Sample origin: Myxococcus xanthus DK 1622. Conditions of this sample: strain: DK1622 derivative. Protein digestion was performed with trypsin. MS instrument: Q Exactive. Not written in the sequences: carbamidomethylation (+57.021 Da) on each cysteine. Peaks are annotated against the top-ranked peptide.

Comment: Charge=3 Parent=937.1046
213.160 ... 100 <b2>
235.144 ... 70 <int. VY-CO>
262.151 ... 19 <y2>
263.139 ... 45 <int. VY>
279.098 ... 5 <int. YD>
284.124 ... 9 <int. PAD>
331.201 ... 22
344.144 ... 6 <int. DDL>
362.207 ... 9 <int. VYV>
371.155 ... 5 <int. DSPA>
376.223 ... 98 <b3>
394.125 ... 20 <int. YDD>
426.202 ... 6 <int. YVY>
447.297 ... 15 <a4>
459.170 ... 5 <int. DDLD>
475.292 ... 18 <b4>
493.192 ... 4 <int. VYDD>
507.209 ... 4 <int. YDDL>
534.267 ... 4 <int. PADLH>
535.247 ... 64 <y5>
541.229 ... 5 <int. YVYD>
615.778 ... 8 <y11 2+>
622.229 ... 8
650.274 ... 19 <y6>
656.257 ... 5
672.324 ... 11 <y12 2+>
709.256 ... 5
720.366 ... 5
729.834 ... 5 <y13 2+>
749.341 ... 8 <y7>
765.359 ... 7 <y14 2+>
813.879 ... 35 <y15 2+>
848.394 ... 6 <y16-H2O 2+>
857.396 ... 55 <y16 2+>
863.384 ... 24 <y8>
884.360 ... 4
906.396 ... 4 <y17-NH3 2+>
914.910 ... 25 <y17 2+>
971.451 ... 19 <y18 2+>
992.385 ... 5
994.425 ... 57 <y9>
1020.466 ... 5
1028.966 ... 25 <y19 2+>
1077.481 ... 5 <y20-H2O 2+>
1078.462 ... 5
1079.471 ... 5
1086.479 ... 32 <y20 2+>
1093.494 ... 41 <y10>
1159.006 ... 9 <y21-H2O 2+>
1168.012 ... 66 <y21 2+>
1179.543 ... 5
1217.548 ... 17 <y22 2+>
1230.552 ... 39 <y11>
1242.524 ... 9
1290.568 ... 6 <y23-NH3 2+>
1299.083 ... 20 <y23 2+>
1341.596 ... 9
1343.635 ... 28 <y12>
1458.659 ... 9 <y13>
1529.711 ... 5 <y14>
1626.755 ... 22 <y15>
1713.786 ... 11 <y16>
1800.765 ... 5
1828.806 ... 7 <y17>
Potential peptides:
#1 IVYVYDDLDSPADLHVMNVDGSESR (low, 50%)
#2 LVYVYDDLDSPADLHVMNVDGSESR (low, 50%)
The I/L forms fit the peaks equally well.